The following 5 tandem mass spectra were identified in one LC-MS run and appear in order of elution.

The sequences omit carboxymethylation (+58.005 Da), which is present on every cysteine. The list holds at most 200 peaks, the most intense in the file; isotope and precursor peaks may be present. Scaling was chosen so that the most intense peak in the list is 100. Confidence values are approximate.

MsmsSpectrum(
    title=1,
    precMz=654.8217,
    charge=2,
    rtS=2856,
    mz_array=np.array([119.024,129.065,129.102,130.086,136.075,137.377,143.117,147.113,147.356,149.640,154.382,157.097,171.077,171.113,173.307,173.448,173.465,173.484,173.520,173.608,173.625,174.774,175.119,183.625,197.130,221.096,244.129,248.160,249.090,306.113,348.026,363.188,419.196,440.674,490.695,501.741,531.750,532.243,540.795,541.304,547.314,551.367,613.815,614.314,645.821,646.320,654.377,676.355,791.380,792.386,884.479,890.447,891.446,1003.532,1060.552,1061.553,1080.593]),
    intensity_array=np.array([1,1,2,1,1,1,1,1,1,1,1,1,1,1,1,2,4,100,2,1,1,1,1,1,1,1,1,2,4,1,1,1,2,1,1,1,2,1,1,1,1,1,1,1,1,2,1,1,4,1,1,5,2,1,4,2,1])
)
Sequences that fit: {"M[+15.9949]TGLVDEAIDTK": "near certain"}
Modifications: oxidation on M1
Calculated monoisotopic mass: 1307.6279 Da
Measured neutral mass: 1307.629 Da
Annotated peaks:
y1: 147.113
y2: 248.160
y3: 363.188
y5: 547.314
y6: 676.355
y7: 791.380
y8: 890.447
y9: 1003.532
y10: 1060.552
b2: 249.090
b3: 306.113
b4: 419.196
y1-H2O: 129.102
y1-NH3: 130.086
a2: 221.096
p-H2O^2+: 645.821
y7 isotope: 792.386
y8 isotope: 891.446
y10 isotope: 1061.553

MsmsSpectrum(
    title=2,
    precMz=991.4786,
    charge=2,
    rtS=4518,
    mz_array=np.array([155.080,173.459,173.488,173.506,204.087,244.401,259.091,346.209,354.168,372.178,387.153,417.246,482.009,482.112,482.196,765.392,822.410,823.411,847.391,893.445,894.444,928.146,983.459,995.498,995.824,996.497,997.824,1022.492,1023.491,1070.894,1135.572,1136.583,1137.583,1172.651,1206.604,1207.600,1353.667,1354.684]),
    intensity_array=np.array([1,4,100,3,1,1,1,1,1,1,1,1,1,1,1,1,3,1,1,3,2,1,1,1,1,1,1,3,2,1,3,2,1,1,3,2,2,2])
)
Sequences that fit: {"ELEEQFALEAGGYQAGAAK": "very likely"}
Modifications: none
Calculated monoisotopic mass: 1980.9429 Da
Measured neutral mass: 1980.943 Da
Annotated peaks:
y4: 346.209
y5: 417.246
y8: 765.392
y9: 822.410
y10: 893.445
y11: 1022.492
y12: 1135.572
y13: 1206.604
y14: 1353.667
b3: 372.178
b7: 847.391
b3-H2O: 354.168
y9 isotope: 823.411
y10 isotope: 894.444
y11 isotope: 1023.491
y12 isotope: 1136.583
y12 2nd isotope: 1137.583
y13 isotope: 1207.600

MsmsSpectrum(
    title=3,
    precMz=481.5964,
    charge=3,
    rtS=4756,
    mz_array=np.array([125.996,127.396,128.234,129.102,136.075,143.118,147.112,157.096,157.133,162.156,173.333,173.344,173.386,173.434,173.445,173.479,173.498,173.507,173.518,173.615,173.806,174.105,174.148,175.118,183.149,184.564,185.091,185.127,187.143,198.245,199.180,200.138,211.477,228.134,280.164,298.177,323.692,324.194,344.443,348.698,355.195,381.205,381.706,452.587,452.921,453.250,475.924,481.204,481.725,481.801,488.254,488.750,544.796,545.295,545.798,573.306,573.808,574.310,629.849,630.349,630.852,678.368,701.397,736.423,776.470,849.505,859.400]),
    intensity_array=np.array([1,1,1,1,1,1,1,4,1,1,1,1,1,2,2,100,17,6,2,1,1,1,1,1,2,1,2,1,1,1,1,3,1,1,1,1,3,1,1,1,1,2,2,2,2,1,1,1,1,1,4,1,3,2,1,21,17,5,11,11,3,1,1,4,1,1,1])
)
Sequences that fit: {"SPLGLVDDAFRPR": "near certain"}
Modifications: none
Calculated monoisotopic mass: 1441.7678 Da
Measured neutral mass: 1441.767 Da
Annotated peaks:
y1: 175.118
y5^2+: 323.692
y6^2+: 381.205
y8^2+: 488.254
y9^2+: 544.796
y10^2+: 573.306
y11^2+: 629.849
y12^2+: 678.368
y12^3+: 452.587
b2: 185.091
b3: 298.177
b4: 355.195
y7-NH3: 859.400
b3-H2O: 280.164
a2: 157.096
p-NH3^3+: 475.924
y5^2+ isotope: 324.194
y6^2+ isotope: 381.706
y12^3+ isotope: 452.921
y9^2+ isotope: 545.295
y9^2+ 2nd isotope: 545.798
y10^2+ isotope: 573.808
y10^2+ 2nd isotope: 574.310
y11^2+ isotope: 630.349
y11^2+ 2nd isotope: 630.852

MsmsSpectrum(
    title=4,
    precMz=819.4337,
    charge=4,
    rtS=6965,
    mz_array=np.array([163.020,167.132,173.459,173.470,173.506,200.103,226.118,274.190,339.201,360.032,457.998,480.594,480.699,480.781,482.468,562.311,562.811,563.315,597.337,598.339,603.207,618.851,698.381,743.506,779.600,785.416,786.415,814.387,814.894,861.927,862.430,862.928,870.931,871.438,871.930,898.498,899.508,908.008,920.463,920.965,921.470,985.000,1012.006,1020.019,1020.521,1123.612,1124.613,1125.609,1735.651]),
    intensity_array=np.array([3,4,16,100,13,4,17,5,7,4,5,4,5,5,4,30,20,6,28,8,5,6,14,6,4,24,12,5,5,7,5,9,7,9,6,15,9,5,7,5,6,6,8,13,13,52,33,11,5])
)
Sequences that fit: {"CTATNAAGTTQSHVLLLVQALPQISTPPEVR": "very likely"}
Modifications: only the fixed ones
Calculated monoisotopic mass: 3273.7027 Da
Measured neutral mass: 3273.706 Da
Annotated peaks:
y2: 274.190
y5: 597.337
y6: 698.381
y7: 785.416
y8: 898.498
y10: 1123.612
y10^2+: 562.311
y11^2+: 618.851
b16^2+: 814.387
b17^2+: 870.931
b18^2+: 920.463
b20^2+: 1020.019
b6-NH3: 603.207
b17-H2O^2+: 861.927
internal-QA: 200.103
internal-PQ: 226.118
internal-LPQ: 339.201
y10^2+ isotope: 562.811
y10^2+ 2nd isotope: 563.315
y5 isotope: 598.339
y7 isotope: 786.415
b16^2+ isotope: 814.894
b17-H2O^2+ isotope: 862.430
b17-H2O^2+ 2nd isotope: 862.928
b17^2+ isotope: 871.438
y8 isotope: 899.508
b18^2+ isotope: 920.965
b18^2+ 2nd isotope: 921.470
b20^2+ isotope: 1020.521
y10 isotope: 1124.613
y10 2nd isotope: 1125.609

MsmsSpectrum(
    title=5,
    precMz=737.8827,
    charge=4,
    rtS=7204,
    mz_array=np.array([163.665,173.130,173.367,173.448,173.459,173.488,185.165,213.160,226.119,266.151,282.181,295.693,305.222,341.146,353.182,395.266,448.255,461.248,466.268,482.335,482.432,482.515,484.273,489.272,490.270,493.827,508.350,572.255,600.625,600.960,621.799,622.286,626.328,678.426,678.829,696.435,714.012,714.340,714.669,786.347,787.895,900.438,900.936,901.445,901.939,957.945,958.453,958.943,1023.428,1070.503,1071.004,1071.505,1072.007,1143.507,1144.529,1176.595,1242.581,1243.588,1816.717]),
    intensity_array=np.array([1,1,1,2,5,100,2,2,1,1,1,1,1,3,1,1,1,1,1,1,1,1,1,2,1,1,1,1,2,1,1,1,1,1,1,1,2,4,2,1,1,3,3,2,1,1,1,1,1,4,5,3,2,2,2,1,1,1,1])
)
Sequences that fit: {"VLLPSVSIPQDPEAFLVCEVQHPSGTK": "very likely"}
Modifications: only the fixed ones
Calculated monoisotopic mass: 2947.5001 Da
Measured neutral mass: 2947.502 Da
Annotated peaks:
y5: 489.272
y6: 626.328
y10: 1143.507
y10^2+: 572.255
y11: 1242.581
y11^2+: 621.799
y16^2+: 900.438
y16^3+: 600.625
y17^2+: 957.945
y19^2+: 1070.503
y19^3+: 714.012
b2: 213.160
b7: 696.435
b7-H2O: 678.426
a2: 185.165
y16^3+ isotope: 600.960
y19^3+ isotope: 714.340
y19^3+ 2nd isotope: 714.669
y16^2+ isotope: 900.936
y16^2+ 2nd isotope: 901.445
y16^2+ 3rd isotope: 901.939
y17^2+ isotope: 958.453
y19^2+ isotope: 1071.004
y19^2+ 2nd isotope: 1071.505
y19^2+ 3rd isotope: 1072.007
y11 isotope: 1243.588

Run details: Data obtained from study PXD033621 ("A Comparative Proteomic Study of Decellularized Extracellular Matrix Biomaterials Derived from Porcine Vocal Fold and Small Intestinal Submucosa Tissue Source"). The material is from Sus scrofa. Digestion of the proteins employed trypsin. Which instrument? Orbitrap Fusion.